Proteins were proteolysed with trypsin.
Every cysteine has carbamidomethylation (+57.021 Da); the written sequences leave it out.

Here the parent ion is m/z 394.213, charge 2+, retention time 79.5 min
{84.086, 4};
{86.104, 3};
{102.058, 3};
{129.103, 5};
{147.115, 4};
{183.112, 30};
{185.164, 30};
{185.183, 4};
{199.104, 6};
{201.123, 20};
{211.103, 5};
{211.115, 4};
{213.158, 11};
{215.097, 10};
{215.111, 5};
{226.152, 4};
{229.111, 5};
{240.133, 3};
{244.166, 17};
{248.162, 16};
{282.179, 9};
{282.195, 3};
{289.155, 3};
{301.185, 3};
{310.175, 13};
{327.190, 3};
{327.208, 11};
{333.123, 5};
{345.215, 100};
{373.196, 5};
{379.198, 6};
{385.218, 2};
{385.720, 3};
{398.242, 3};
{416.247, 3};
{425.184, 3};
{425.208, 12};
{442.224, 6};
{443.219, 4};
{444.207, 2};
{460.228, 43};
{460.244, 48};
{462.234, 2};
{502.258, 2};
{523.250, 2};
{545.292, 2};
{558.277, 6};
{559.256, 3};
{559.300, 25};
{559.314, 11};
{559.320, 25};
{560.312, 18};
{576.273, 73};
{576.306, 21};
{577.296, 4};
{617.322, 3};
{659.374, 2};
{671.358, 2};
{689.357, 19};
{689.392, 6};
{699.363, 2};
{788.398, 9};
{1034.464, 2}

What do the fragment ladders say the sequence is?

For the precursor at m/z 394.213 in charge state 2+, the neutral mass is 786.411 Da.

y series, C-terminal end first, starting from the mass of water plus a proton (19.018):
y1 147.115: +128.097 = K
y2 248.162: +101.047 = T
y3 345.215: +97.053 = P
y4 460.244: +115.029 = D
y5 559.314: +99.070 = V
What remains between the final y ion and the whole peptide (MH+)? 228.10 = a gap consistent with D + L/I, or E + V, or M + P, or N + N

Combined: <228.10>VDPTK. These steps give only the mass of each gap.

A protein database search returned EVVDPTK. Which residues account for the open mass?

Gap 228.10 -> EV (228.111)
The whole peptide comes to 786.412 Da, against 786.411 measured.

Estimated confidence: near certain
Assigned peaks:
345.22,y3
460.24,y4
201.12,a2
248.16,y2
310.18,b3-H2O
425.21,b4-H2O
559.31,y5
327.21,y3-H2O
129.10,y1-H2O
443.22,b4
147.12,y1
385.22,prec-H2O++